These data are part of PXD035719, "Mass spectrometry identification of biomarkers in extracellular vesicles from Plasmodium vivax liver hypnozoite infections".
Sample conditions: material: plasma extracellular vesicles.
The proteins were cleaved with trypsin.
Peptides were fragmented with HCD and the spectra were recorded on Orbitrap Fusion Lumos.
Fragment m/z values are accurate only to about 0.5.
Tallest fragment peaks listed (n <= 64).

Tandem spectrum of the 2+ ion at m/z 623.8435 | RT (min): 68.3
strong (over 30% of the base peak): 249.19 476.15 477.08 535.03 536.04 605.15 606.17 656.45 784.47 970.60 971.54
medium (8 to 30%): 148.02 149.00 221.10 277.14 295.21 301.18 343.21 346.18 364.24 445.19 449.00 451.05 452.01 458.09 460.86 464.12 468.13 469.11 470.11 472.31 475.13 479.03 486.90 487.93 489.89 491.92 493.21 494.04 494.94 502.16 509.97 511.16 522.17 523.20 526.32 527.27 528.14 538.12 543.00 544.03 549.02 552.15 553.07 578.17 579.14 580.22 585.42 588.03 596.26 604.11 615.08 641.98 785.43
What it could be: {"YLSVQALEAPR": 0.99}
Mods: none
Elemental formula: C56H91N15O17
Calculated mass: 1245.6717 Da
Explained intensity: 29%
Bond coverage: 7 of 10
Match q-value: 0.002
Ions assigned:
mz,ion
970.60,y9
249.19,a2
784.47,y7
971.54,y9 13C
656.45,y6
277.14,b2
615.08,precursor-H2O 2+
343.21,y3
585.42,y5
472.31,y4
785.43,y7 13C
346.18,b3-H2O
364.24,b3